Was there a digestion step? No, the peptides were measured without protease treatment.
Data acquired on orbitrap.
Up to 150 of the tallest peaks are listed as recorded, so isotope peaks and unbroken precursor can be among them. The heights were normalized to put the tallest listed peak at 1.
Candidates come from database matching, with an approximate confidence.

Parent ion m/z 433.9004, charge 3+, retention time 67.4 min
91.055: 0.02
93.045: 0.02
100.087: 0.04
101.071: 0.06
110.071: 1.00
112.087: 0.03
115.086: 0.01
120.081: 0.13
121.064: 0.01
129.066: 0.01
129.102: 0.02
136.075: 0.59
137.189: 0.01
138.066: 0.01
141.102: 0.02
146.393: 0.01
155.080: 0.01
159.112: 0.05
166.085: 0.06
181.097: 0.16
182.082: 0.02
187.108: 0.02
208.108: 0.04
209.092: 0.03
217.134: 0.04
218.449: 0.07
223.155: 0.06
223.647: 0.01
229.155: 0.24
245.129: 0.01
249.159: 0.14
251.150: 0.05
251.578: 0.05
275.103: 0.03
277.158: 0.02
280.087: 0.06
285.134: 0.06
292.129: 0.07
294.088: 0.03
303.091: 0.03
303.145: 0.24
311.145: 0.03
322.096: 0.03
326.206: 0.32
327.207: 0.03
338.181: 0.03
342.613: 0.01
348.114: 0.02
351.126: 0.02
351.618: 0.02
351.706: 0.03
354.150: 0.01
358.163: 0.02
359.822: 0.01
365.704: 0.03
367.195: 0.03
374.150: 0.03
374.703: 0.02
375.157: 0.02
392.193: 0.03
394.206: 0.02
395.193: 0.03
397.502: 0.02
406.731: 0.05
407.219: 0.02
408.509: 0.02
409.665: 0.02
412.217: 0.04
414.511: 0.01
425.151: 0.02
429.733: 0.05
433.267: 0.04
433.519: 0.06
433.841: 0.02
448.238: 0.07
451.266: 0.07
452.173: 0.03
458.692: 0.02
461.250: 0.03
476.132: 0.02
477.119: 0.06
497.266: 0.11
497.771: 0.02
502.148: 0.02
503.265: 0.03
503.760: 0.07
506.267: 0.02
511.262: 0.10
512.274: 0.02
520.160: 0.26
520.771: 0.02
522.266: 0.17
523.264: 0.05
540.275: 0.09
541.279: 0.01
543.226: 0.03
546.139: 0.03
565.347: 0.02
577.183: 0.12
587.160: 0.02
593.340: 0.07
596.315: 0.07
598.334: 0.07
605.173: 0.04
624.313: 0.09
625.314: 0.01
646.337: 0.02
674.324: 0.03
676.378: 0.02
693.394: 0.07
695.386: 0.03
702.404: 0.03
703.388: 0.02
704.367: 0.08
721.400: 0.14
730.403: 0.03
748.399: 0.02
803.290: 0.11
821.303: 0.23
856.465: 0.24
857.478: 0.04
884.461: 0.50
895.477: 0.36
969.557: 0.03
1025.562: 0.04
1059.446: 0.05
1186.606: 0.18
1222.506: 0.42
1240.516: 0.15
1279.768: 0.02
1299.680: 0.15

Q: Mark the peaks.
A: y_1 at 166.085 | y_2 at 303.145 | y_7 at 895.477 | y_7++ at 448.238 | y_8++ at 512.274 | y_9 at 1186.606 | b_2 at 277.158 | b_6++ at 394.206 | b_7 at 884.461 | y_2-H2O at 285.134 | y_5-H2O at 624.313 | y_8-H2O++ at 503.265 | y_8-NH3++ at 503.760 | a_2 at 249.159 | a_7 at 856.465 | p at 1299.680 | int(QPRE) at 511.262 | int(PREPL) at 593.340 | int(PREPLH) at 730.403 | Imm-Q at 101.071 | Imm-H at 110.071 | Imm-R-NH3 at 112.087 | Imm-F at 120.081 | Imm-Y at 136.075 | y_5-H2O isotope at 625.314

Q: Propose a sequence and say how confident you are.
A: IYQPREPLHF
Match confidence: firm, 99%